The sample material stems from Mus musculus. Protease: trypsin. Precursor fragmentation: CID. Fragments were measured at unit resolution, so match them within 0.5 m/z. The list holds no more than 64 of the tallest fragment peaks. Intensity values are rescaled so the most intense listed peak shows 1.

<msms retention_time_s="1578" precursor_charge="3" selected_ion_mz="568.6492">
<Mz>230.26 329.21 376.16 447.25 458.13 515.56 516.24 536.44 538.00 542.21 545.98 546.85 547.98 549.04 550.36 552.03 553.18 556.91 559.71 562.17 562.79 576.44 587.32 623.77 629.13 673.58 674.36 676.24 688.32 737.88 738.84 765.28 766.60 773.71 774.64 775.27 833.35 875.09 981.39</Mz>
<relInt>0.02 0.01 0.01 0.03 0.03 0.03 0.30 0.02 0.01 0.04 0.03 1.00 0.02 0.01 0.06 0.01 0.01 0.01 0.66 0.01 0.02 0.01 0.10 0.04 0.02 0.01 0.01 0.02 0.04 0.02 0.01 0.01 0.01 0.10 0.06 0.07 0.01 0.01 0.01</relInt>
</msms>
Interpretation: (+229.16)-VEEQREQEAK(+229.16) (confidence 0.99)
Modifications: a TMT 6/10/11-plex tag on the N-terminus and a TMT 6/10/11-plex tag on K10
Elemental formula: C66[13C]8H124N18[15N]2O25
Theoretical neutral mass: 1702.9256 Da
Explained intensity: 33%
Backbone bonds with an ion: 4 of 9
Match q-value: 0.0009
Protein: Actin-binding protein WASF1 (Wasf1, Q8R5H6)
Order not fixed by the main ion series: Q4-E8, A9-K10
Peak assignments: 447.25 [y2]; 559.71 [y7 2+]; 623.77 [y8 2+]; 688.32 [y9 2+]; 458.13 [b2]; 587.32 [b3]; 550.36 [y7-H2O 2+]; 562.79 [precursor-H2O 3+]